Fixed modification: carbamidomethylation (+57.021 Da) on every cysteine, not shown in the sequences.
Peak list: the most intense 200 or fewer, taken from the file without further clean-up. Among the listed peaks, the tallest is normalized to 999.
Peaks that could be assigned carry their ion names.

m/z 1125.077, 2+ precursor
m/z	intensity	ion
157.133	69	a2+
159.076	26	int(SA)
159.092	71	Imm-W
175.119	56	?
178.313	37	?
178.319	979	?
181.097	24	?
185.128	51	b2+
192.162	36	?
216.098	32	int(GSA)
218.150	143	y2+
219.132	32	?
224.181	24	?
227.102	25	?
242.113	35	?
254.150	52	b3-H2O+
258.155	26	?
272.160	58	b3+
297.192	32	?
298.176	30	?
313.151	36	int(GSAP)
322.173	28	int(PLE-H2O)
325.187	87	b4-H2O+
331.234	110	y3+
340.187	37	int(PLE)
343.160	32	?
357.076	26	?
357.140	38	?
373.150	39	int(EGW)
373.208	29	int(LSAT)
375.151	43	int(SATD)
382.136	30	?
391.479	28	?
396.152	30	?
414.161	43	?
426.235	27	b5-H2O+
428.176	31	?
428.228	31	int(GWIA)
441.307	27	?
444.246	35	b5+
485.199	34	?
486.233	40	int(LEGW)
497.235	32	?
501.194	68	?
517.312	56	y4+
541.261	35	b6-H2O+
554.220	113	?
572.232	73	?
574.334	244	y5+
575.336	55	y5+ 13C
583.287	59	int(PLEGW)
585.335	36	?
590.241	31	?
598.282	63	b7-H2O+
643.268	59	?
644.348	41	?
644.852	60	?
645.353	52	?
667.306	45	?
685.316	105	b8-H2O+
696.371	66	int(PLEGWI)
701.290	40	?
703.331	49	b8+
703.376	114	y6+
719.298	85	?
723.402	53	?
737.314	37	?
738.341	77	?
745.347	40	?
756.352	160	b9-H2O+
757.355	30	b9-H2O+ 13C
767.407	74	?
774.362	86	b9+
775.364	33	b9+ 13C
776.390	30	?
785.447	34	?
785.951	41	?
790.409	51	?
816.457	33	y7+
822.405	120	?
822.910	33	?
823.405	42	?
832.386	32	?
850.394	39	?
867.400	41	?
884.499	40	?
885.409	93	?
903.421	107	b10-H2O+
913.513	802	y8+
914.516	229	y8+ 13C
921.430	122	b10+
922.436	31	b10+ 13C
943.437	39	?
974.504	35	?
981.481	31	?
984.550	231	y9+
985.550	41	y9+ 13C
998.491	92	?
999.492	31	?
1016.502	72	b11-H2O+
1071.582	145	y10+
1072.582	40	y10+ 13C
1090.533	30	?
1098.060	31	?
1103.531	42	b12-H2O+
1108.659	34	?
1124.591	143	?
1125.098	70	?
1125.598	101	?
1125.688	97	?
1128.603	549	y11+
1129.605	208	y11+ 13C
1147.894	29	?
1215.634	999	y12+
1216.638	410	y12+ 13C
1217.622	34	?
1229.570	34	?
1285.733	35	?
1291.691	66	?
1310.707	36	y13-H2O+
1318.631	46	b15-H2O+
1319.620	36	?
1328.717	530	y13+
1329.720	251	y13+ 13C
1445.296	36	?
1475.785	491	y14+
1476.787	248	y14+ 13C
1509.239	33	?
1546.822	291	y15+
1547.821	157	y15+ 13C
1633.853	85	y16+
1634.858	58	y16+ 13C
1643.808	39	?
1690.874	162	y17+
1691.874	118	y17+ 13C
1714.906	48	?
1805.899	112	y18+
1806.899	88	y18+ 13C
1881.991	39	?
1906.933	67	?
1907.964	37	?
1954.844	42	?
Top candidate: ALSATDGSAFLSGSAPLEGWIAK
Probability: 0.99
Mods: none; Monoisotopic mass: 2248.1376 Da; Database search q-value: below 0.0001; Measured neutral mass: 2248.139 Da

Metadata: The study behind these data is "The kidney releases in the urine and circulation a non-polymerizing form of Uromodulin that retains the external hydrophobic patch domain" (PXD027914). Recorded for this sample: organism: Homo sapiens; method: Orbitrap Fusion Lumos, trypsin digest, EThcD. Enzyme used for proteolysis: trypsin. Ions fragmented via HCD.